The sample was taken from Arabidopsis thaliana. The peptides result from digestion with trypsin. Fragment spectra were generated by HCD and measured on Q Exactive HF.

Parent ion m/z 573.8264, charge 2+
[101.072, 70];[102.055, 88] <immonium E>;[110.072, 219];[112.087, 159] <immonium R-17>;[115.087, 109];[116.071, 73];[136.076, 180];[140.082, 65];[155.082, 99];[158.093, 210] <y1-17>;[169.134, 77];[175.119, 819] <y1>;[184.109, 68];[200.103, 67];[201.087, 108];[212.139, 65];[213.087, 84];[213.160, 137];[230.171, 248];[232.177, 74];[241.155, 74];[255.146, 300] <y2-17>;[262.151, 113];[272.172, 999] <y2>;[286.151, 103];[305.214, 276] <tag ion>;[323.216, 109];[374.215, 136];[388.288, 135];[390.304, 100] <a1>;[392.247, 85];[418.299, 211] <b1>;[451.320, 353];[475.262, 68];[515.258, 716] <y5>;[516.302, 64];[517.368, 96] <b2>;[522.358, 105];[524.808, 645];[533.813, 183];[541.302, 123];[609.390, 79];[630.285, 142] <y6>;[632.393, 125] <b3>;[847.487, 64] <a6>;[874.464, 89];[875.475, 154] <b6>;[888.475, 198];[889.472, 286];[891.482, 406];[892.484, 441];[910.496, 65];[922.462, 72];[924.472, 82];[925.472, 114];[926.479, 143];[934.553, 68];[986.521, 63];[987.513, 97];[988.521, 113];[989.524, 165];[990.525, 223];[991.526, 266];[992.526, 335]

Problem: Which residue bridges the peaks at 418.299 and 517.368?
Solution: Taking the difference yields 99.069, in agreement with valine (V), residue mass 99.068.

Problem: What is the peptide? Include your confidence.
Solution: (tmtpro)-IVN(deam)GGEPR
Probability correct: 0.98

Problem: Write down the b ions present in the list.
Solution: b1, b2, b3 and b6.

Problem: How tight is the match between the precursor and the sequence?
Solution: The theoretical value, m/z 573.8255, yields a relative error of +1.5 ppm.

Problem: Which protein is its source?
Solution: Uncharacterized protein At2g38710 (At2g38710, Q9ZVJ2), residues 44 to 51.